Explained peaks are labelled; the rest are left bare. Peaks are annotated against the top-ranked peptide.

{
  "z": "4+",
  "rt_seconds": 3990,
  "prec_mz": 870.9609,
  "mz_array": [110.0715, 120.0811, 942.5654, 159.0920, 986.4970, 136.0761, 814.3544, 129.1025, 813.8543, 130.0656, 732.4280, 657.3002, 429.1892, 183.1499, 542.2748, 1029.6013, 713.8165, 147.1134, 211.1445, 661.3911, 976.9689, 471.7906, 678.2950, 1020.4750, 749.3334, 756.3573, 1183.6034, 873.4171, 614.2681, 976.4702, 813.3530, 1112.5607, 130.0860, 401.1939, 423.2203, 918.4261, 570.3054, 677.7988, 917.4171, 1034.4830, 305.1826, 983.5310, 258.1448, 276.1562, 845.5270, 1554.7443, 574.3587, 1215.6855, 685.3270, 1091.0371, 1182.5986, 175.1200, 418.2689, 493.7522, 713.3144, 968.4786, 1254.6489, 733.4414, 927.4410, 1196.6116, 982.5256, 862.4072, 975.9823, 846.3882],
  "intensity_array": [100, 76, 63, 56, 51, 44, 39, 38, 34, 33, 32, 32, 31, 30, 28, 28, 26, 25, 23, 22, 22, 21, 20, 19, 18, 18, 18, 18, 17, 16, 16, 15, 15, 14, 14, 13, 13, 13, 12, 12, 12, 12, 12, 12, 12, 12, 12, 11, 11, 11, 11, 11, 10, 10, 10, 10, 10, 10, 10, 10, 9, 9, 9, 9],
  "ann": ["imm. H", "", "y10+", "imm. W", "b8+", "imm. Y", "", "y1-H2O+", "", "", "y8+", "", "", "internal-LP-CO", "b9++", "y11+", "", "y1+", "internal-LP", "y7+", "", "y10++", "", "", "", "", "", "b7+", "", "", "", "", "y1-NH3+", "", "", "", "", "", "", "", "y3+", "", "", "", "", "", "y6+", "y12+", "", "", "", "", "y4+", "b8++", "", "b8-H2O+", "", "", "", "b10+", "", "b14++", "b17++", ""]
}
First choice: HKVESEYLPLYSNYGIGLTTWSPLASGVLTGK, probability 0.90
Mods: none
Molecular formula: C161H246N38O48
Calculated mass: 3479.7977 Da
Intensity explained: 49%
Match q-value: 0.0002
Observed mass: 3479.814 Da
Order not shown by the fragments: H1-Y7, Y11-Y14, G15-G17, L18-T20, P23-L24, G27-V28, T30-G31
Likely co-fragmented peptide: SGFHIDPYHGDQAAELLADFFEK/3 at m/z 869.75, with y2+ 276.16, b4+ 429.19, b6+ 657.30, y6+ 756.36, b8+ 917.42, y8+ 982.53

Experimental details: The protein sample was treated with trypsin for digestion. Dissociation method: HCD.